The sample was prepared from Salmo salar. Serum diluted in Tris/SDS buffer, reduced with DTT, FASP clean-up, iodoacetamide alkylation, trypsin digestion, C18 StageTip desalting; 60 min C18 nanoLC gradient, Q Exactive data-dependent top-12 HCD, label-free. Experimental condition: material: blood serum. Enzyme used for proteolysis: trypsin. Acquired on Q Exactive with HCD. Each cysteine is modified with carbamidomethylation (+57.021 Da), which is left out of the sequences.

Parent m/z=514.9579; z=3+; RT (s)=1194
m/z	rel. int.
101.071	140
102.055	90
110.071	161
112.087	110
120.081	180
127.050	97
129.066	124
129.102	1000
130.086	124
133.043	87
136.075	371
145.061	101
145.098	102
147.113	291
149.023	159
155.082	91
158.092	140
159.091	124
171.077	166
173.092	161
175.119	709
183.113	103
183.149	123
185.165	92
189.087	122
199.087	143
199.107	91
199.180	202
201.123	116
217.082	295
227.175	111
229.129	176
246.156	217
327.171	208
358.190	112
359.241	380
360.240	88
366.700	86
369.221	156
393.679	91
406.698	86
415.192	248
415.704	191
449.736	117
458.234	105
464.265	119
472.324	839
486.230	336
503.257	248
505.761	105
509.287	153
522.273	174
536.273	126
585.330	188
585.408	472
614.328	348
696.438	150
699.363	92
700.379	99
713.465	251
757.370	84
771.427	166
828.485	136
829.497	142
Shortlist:
1) REEAKTDQLILAR (0.99)
Chemical formula: C65H115N21O22
Precursor mass error: -0.4 ppm
Bond coverage: 10 of 12
Protein: Complement C3 isoform X1 (LOC106564830, A0A1S3L7F1)
Position in protein: 727-739
Taxon: Salmo salar
Residues the ladder does not order: R1-E3
Assigned peaks:
| m/z | ion |
|---|---|
| 175.119 | y1 +R |
| 246.156 | y2 +A |
| 359.241 | y3 +L |
| 472.324 | y4 +I |
| 585.408 | y5 +L |
| 713.465 | y6 +Q |
| 828.485 | y7 +D |
| 415.192 | b3 +REE |
| 486.230 | b4 +A |
| 614.328 | b5 +K |
| 358.190 | b6++ +T |
| 415.704 | b7++ +D |
| 536.273 | b9++ +QL |
| 158.092 | y1-NH3 |
| 229.129 | y2-NH3 |
| 696.438 | y6-NH3 |
| 406.698 | b7-H2O++ |
| 458.234 | a4 |
| 509.287 | prec-NH3+++ |
| 189.087 | int. TD-CO |
| 199.180 | int. LI-CO |
| 217.082 | int. TD |
| 227.175 | int. LI |
| 101.071 | immonium Q |
| 102.055 | immonium E |
| 112.087 | immonium R-NH3 |